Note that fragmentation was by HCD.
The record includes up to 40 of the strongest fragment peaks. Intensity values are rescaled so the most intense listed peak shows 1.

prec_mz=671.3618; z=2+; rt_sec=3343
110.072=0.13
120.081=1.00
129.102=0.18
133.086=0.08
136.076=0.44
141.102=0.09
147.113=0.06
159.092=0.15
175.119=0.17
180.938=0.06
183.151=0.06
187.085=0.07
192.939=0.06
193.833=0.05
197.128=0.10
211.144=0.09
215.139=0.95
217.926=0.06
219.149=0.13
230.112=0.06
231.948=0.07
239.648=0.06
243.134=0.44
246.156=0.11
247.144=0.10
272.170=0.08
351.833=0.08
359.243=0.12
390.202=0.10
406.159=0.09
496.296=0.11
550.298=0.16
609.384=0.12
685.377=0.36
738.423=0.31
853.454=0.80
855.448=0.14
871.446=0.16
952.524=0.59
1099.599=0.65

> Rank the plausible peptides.
EIFVDELHLAR, high

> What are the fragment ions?
mz,ion
110.07,imm(H)
120.08,imm(F)
175.12,y1
215.14,a2
219.15,int. FV-CO
243.13,b2
246.16,y2
247.14,int. FV
359.24,y3
390.20,b3
496.30,y4
550.30,y9++
609.38,y5
738.42,y6
853.45,y7
952.52,y8
1099.60,y9

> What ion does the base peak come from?
The ion imm(F) gives the peak at m/z 120.081; it corresponds to the immonium ion of phenylalanine.

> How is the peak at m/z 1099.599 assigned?
The peak at m/z 1099.599 is y9: the last 9 residues (FVDELHLAR), charge 1+.